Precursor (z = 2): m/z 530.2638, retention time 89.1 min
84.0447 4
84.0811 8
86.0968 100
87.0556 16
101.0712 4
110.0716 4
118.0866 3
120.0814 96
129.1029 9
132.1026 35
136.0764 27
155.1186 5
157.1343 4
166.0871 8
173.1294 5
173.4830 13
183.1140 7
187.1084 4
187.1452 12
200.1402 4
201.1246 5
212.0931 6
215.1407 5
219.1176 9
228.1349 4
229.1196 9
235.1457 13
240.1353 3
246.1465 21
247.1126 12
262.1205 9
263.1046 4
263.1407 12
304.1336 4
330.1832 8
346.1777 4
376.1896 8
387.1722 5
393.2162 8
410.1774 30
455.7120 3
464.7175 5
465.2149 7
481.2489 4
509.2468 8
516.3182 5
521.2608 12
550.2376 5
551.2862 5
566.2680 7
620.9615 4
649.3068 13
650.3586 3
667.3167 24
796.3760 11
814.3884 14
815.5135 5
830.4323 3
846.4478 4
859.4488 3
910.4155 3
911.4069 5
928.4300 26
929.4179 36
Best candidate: YVM(+15.99)VGTFNL
Reliability: 0.99
Modified residues: oxidation on M3 | Molecular formula: C49H74N10O14S | Monoisotopic mass: 1058.5107 Da | Mass error: +2.2 ppm | Matched intensity: 72% | Bond coverage: 7 of 8 | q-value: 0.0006 | From protein: Large proline-rich protein BAG6 (BAG6, P46379) | Residues: 132-140 | Residues whose order the peaks leave open: Y1-V2
Fragment assignments:
86.0968 immonium L/I
87.0556 immonium N
120.0814 immonium F
132.1026 y1
136.0764 immonium Y
219.1176 internal-VM(+15.99)-CO
228.1349 y2-H2O
229.1196 y2-NH3
235.1457 a2
246.1465 y2
247.1126 internal-VM(+15.99)
262.1205 internal-FN
263.1407 b2
304.1336 internal-M(+15.99)VG
346.1777 b3-CH4SO
376.1896 y3-NH3
393.2162 y3
410.1774 b3
481.2489 a4
509.2468 b4
521.2608 p-H2O²⁺
551.2862 y5
566.2680 b5
649.3068 b6-H2O
650.3586 y6
667.3167 b6
796.3760 b7-H2O
814.3884 b7
910.4155 b8-H2O
911.4069 b8-NH3
928.4300 b8

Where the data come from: The sample analysed here came from Homo sapiens. The sample: run type: fraction series; strain: SK-N-MC expressing HLA-A*02:01; material: cells; health: Ewing sarcoma; treatment: interferon gamma; dose: 100 IU/mL; time: 24 h; extract: HLA class I peptides (bb7.2 immunoprecipitation); fraction: 1. Which protease was used? None; the peptides were measured undigested. Setup: Orbitrap Fusion, HCD.